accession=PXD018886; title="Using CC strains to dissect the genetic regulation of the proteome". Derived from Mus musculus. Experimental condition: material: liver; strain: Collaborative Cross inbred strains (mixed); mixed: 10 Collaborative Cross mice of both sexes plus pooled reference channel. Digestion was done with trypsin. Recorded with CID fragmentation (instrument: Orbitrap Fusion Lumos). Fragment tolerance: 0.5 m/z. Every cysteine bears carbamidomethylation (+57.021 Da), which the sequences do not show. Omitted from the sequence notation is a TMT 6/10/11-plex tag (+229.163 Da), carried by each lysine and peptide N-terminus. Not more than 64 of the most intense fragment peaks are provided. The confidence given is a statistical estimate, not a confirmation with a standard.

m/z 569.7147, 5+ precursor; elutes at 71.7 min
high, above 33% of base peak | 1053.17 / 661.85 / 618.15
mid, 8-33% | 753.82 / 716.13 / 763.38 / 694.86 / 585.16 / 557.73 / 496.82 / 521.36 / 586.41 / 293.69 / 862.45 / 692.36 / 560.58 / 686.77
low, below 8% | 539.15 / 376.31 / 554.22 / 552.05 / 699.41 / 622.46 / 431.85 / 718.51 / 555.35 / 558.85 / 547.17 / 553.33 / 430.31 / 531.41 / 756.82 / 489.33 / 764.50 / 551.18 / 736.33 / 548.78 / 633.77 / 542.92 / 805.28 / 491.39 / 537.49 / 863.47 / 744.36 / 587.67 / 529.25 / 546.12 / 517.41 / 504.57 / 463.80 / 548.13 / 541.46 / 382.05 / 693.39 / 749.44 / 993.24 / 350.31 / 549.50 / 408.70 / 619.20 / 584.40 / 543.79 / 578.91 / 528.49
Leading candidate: TVFDAVMVCSGHHIQPHLPLK
Posterior probability: 99%
PTMs: only the fixed ones
Precursor mass error: +0.9 ppm
Share of listed intensity explained: 37%
Bond coverage: 10 of 20
From protein: Dimethylaniline monooxygenase [N-oxide-forming] 2 (Fmo2, Q8K2I3)
Residues: 138-158
Species: Mus musculus
Measured neutral mass: 2843.537 Da
Peak assignments: 618.15 [y14+++], 753.82 [y11++ or b18+++], 716.13 [b17+++ or y10-H2O++], 763.38 [b5+], 694.86 [y16+++], 585.16 [y13+++], 557.73 [b13+++], 586.41 [y3+], 293.69 [y3++], 862.45 [b6+], 692.36 [b4+], 376.31 [y1+], 430.31 [b2+], 489.33 [y2+], 764.50 [b5+ M+1], 863.47 [b6+ M+1], 693.39 [b4+ M+1]